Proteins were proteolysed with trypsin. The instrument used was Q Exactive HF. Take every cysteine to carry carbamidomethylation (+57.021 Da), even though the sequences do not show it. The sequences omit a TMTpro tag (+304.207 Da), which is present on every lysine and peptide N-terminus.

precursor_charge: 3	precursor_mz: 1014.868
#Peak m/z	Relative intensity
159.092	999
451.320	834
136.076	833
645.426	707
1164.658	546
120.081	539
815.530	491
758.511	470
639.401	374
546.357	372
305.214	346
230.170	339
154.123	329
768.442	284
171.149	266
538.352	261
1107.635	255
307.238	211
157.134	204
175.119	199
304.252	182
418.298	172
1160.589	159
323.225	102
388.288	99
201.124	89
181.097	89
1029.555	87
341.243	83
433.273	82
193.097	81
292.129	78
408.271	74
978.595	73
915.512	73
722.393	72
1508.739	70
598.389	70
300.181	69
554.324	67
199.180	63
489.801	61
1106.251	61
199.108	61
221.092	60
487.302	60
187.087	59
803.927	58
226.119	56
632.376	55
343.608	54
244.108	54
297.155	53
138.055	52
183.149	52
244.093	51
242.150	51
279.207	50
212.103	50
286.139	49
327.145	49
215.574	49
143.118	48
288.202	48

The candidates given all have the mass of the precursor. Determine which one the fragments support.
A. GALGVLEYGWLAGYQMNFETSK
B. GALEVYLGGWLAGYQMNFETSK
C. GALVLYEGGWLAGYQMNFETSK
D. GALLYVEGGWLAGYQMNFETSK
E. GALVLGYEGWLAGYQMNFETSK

Option E: GALVLGYEGWLAGYQMNFETSK.

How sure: very strong
Interpreted peaks: [(451.320, "y1"), (538.352, "y2"), (639.401, "y3"), (768.442, "y4"), (915.512, "y5"), (1029.555, "y6"), (1160.589, "y7"), (1508.739, "y10"), (433.273, "b2"), (546.357, "b3"), (645.426, "b4"), (758.511, "b5"), (815.530, "b6"), (978.595, "b7"), (1107.635, "b8"), (1164.658, "b9"), (193.097, "GY-CO internal"), (221.092, "GY internal"), (242.150, "LAG internal"), (244.108, "GW internal"), (292.129, "YQ internal"), (120.081, "immonium F"), (136.076, "immonium Y"), (159.092, "immonium W"), (305.214, "intact tag")]